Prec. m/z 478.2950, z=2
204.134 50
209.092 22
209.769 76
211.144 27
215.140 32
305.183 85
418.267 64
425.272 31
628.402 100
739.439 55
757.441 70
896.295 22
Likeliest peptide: VVEPILTGK (prob. 0.99)
Modifications: none; Calculated monoisotopic mass: 954.5750 Da; Error: +0.5 ppm; Intensity explained: 76%; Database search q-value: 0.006; Order taken from the database: P4-I5, G8-K9
Labelled peaks:
* 204.134 = y2
* 305.183 = y3
* 418.267 = y4
* 628.402 = y6
* 757.441 = y7
* 739.439 = y7-18
* 211.144 = internal PI
* 215.140 = internal LT

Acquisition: Species listed for the study: Synechococcus sp. and Picosynechococcus sp. PCC 7002. Conditions of this sample: strain: PCC 7002; material: cells; medium: A+ medium, 37 °C, continuous light; treatment: biotin-phenol 2.5 mM 30 min then H2O2 10 mM 1 min (APEX2 labelling); extract: streptavidin enrichment of biotinylated proteins, on-bead trypsin digest. Protein digestion was performed with trypsin. Mass spectrometer: Q Exactive HF-X. Processing: isotope clusters collapsed and converted to charge 1; other peaks left as measured.